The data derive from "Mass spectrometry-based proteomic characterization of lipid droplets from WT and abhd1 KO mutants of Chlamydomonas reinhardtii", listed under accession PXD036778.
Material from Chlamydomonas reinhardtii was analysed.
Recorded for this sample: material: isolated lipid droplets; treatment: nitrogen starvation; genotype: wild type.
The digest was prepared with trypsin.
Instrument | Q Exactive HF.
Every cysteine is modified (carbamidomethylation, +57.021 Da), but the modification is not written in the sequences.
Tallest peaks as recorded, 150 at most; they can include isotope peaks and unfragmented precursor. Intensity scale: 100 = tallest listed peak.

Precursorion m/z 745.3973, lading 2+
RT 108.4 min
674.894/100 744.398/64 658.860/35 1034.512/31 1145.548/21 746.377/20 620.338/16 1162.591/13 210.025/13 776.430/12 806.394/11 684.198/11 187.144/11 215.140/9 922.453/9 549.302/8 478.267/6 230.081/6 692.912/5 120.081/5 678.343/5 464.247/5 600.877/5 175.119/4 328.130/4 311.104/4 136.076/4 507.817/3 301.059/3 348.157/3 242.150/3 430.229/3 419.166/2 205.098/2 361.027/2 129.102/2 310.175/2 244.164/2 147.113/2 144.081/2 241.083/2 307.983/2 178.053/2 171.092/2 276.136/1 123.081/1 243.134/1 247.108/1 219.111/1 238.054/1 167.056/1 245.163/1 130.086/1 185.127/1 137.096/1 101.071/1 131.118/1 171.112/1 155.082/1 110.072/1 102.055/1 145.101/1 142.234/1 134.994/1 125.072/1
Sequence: TIIQEEGVAALW(diox)K, 90%
Modified residues: dioxidation on W12; Elemental formula: C67H108N16O22; Calculated mass: 1488.7824 Da; Error: -1.6 ppm; Bonds covered: 8 of 12; Source protein: Uncharacterized protein (CHLRE_06g260200v5, A8HXK7); Residues: 58-70; Stretches of unproven order: T1-I2, G7-V8, L11-W12
Annotated peaks:
  101.071 imm(Q)
  102.055 imm(E)
  129.102 y1-H2O
  130.086 y1-NH3
  147.113 y1
  187.144 a2
  215.140 b2
  242.150 int VAA
  348.157 y2-NH3
  478.267 y3
  549.302 y4
  620.338 y5
  776.430 y7
  1034.512 y9
  1145.548 y10-NH3
  1162.591 y10